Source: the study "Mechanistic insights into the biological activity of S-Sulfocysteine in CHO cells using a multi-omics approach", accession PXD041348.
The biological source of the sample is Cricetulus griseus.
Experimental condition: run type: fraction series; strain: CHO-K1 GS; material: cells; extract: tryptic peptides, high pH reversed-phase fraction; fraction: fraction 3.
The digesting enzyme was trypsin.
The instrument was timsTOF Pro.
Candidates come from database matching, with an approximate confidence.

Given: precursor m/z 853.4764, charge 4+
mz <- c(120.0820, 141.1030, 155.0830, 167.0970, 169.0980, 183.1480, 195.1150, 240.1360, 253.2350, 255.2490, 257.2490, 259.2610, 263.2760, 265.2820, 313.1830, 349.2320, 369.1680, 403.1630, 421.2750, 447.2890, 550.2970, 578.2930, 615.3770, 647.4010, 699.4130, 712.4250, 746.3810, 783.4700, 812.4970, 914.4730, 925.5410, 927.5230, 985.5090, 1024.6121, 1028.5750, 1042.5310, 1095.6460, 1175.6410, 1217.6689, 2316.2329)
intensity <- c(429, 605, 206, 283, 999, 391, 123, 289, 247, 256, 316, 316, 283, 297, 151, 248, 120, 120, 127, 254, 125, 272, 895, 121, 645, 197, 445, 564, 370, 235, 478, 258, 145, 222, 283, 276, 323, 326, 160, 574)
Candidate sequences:
  (tmtpro)-AAPAPAAAVAPPGPSAAPAPAAGVFTDIPISNIR 90%
Modified residues: a TMTpro tag on the N-terminus
Chemical formula: C149[13C]7H249N39[15N]2O44
Intensity explained: 61%
Cleavages seen: 12 of 33
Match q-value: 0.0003
Precursor neutral mass: 3409.876 Da
Residues whose order the peaks leave open: A1-A2, P3-A4, P11-V24, P29-R34
Identified fragments: Imm-F = 120.0820, AP-CO internal = 141.1030, PG internal = 155.0830, AP internal = 169.0980, APA internal = 240.1360, b2 = 447.2890, b4 = 615.3770, y6 = 699.4130, b5 = 712.4250, b6 = 783.4700, y7 = 812.4970, b8 = 925.5410, y8 = 927.5230, b9 = 1024.6121, y9 = 1028.5750, b10 = 1095.6460, y10 = 1175.6410, y24 = 2316.2329